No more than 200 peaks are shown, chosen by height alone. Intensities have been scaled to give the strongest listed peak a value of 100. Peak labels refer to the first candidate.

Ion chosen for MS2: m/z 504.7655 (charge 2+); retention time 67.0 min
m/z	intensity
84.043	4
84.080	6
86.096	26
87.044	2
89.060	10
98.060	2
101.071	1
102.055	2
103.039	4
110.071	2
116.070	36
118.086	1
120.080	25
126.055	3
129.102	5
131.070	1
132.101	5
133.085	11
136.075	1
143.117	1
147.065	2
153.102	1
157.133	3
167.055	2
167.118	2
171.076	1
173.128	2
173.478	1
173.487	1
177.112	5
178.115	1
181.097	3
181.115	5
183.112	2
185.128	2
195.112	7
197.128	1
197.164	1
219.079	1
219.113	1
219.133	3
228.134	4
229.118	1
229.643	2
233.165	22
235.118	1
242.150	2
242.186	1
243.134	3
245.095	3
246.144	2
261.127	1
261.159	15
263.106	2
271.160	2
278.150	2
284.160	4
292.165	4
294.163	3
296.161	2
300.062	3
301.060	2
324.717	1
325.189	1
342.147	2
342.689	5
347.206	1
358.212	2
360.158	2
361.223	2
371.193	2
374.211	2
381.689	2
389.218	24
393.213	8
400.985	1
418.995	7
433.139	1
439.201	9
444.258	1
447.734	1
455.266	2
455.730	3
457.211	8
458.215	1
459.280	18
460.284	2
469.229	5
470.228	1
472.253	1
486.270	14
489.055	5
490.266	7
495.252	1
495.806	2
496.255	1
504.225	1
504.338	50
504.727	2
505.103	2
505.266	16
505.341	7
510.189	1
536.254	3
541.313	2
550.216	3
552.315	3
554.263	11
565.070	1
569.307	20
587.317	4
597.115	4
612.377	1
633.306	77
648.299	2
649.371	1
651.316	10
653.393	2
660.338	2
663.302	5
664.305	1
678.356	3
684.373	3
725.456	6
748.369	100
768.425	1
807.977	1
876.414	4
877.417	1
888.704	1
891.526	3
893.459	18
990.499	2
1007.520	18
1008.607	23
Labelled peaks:
86.096: L/I immonium
98.060: y1-H2O
116.070: y1
120.080: F immonium
233.165: a2
245.095: y2-H2O
261.159: b2
263.106: y2
292.165: int. PPP
296.161: y3-CH4SO
342.147: y3-H2O
358.212: b3
360.158: y3
389.218: int. PPPP
393.213: y4-CH4SO
439.201: y4-H2O
455.266: b4
457.211: y4
458.215: y4 iso1
486.270: int. PPPPP
490.266: y5-CH4SO
536.254: int. PPPPM[Oxidation]
552.315: b5
554.263: y5
587.317: y6-CH4SO
633.306: int. PPPPPM[Oxidation]
649.371: b6
651.316: y6
684.373: y7-CH4SO
748.369: y7
893.459: b8
Best hit: FLPPPPPM[Oxidation]P
P(correct): 99%
Modified residues: oxidation on M8; Molecular formula: C50H73N9O11S; Monoisotopic mass: 1007.5150 Da; Precursor mass error: +1.4 ppm; Intensity explained: 54%; Protein match: Survival motor neuron protein (SMN1, Q16637); Protein positions: 193-201; Residues the ladder does not order: F1-L2

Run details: Sample source (organism): Homo sapiens. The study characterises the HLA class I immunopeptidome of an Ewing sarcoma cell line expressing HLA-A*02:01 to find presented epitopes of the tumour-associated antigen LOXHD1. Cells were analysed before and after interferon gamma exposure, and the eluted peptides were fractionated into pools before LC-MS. The sample: run type: fraction series; strain: SK-N-MC expressing HLA-A*02:01; material: cells; health: Ewing sarcoma; treatment: untreated; extract: HLA class I peptides (bb7.2 immunoprecipitation); fraction: 2. Prep note: protease digestion skipped. What were the spectra measured on? Orbitrap Fusion.